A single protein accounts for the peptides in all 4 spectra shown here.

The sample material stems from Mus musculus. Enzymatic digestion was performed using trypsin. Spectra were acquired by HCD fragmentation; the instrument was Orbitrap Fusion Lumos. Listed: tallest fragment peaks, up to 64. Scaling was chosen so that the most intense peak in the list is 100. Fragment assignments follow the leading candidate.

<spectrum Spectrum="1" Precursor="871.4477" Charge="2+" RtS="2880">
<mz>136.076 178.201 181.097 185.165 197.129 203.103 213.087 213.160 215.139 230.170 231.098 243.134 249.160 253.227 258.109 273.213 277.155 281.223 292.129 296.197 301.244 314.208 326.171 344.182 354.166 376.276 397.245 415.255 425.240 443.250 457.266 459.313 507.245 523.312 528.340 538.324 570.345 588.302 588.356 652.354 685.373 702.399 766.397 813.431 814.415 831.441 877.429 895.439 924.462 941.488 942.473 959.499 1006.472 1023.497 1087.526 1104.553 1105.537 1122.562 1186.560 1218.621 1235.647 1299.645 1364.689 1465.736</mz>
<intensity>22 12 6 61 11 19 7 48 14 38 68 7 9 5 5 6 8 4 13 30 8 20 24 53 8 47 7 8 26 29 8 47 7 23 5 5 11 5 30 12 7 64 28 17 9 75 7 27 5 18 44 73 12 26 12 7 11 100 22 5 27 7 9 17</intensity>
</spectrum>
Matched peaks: y1 = 376.276, y2 = 523.312, y3 = 652.354, y4 = 766.397, y5 = 895.439, y6 = 1023.497, y7 = 1186.560, y8 = 1299.645, b2 = 213.160, b3 = 314.208, b4 = 443.250, y2-CH4SO = 459.313, y3-CH4SO = 588.356, y4-CH4SO = 702.399, y5-CH4SO = 831.441, y5-H2O = 877.429, y6-CH4SO = 959.499, y6-NH3 = 1006.472, y7-CH4SO = 1122.562, y8-CH4SO = 1235.647, y9-CH4SO = 1364.689, y10-CH4SO = 1465.736, b3-H2O = 296.197, b4-H2O = 425.240, b5-H2O = 538.324, a2 = 185.165, a4 = 415.255, int. ITE-H2O = 326.171, int. ITE = 344.182, int. ITEL = 457.266, int. TELY = 507.245, immonium Y = 136.076, cleaved tag = 230.170
Proposed peptides:
1. VITELYQENEM(+15.99)K(+229.16) [99%]

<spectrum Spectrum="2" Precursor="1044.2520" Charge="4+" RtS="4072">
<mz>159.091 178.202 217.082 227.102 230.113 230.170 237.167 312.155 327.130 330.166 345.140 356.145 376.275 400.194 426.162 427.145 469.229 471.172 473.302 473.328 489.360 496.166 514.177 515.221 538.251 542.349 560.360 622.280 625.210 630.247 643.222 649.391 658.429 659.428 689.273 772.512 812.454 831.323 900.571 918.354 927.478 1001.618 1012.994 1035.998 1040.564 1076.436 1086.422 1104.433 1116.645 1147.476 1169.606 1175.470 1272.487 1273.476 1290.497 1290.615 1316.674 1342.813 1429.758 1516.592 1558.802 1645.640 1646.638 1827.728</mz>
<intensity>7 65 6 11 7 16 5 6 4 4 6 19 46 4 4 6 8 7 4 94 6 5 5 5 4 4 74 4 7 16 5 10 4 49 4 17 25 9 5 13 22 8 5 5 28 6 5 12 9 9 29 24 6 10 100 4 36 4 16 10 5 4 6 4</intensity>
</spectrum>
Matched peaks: y1 = 376.275, y2 = 473.328, y2++ = 237.167, y3 = 560.360, y4 = 659.428, y5 = 772.512, y6 = 900.571, y7 = 1001.618, y8 = 1116.645, y10 = 1342.813, b3 = 400.194, b4 = 515.221, b5 = 630.247, b7 = 831.323, b8 = 918.354, b9 = 1104.433, b10 = 1175.470, b11 = 1290.497, b13 = 1516.592, b14 = 1645.640, y3-H2O = 542.349, b9-H2O = 1086.422, b11-H2O = 1272.487, b11-NH3 = 1273.476, b16-H2O = 1827.728, a9 = 1076.436, a10 = 1147.476, int. TD = 217.082, int. PE = 227.102, int. QT = 230.113, int. ELS-H2O = 312.155, int. QTD-H2O = 327.130, int. ELS = 330.166, int. QTD = 345.140, int. PEE = 356.145, int. PEEL = 469.229, int. DPEE = 471.172, immonium W = 159.091, cleaved tag = 230.170, b14 iso1 = 1646.638
Proposed peptides:
1. RNEDDSNSWADPEELSVAQTDGSAEGALLDTQLVSPK(+229.16) [99%]

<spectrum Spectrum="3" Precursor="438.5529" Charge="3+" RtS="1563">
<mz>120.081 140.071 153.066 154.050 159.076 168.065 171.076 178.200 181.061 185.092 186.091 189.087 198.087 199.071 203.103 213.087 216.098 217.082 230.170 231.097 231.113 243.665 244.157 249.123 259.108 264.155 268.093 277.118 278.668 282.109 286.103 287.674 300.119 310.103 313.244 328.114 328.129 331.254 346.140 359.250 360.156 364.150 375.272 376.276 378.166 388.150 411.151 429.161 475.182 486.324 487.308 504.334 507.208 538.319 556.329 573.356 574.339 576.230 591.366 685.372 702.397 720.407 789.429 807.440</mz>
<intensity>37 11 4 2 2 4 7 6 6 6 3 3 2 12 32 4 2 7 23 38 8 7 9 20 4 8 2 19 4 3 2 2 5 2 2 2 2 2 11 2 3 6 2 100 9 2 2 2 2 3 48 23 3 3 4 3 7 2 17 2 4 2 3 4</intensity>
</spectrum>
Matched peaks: y1 = 376.276, y2 = 504.334, y3 = 591.366, y4 = 720.407, y5 = 807.440, b2 = 231.097, b3 = 378.166, b4 = 507.208, y1-NH3 = 359.250, y2-H2O = 486.324, y2-NH3 = 487.308, y2-NH3++ = 244.157, y3-H2O = 573.356, y3-NH3 = 574.339, y3-NH3++ = 287.674, y4-H2O = 702.397, y5-H2O = 789.429, b2-H2O = 213.087, b3-H2O = 360.156, b5-H2O = 576.230, a2 = 203.103, int. ES-CO = 189.087, int. SQ-H2O = 198.087, int. ES-H2O = 199.071, int. SQ = 216.098, int. ES = 217.082, int. EF-CO = 249.123, int. EF-H2O = 259.108, int. EF = 277.118, int. FES-H2O = 346.140, int. FES = 364.150, immonium F = 120.081, cleaved tag = 230.170
Proposed peptides:
1. TEFESESQK(+229.16) [99%]

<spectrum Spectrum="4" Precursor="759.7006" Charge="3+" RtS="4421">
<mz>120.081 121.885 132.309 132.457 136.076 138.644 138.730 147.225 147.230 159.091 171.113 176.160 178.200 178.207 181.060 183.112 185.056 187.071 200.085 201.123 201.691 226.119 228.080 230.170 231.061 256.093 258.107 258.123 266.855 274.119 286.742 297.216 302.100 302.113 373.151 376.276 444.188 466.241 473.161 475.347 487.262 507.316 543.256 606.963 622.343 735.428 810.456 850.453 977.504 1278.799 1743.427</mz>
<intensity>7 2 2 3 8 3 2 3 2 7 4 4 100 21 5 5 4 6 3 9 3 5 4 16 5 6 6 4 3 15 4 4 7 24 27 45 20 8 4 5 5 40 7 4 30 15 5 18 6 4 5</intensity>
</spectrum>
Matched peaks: y1 = 376.276, y2 = 507.316, y3 = 622.343, y4 = 735.428, y5 = 850.453, b2 = 302.113, b3 = 373.151, b4 = 444.188, b5 = 543.256, a2 = 274.119, int. AV = 171.113, int. GE = 187.071, int. DD = 231.061, int. GEA = 258.107, int. WA = 258.123, int. ADD = 302.100, immonium W = 159.091, cleaved tag = 230.170
Proposed peptides:
1. DWAAVLGEADDGNLDLDMK(+229.16) [99%]

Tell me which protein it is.
Melanoma inhibitory activity protein 2 (Mia2, Q91ZV0).

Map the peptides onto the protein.
RNEDDSNSWADPEELSVAQTDGSAEGALLDTQLVSPK (541-577), DWAAVLGEADDGNLDLDMK (873-891), TEFESESQK (964-972), VITELYQENEMK (979-990).

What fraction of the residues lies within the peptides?
77 of the 1396 residues, or 6%.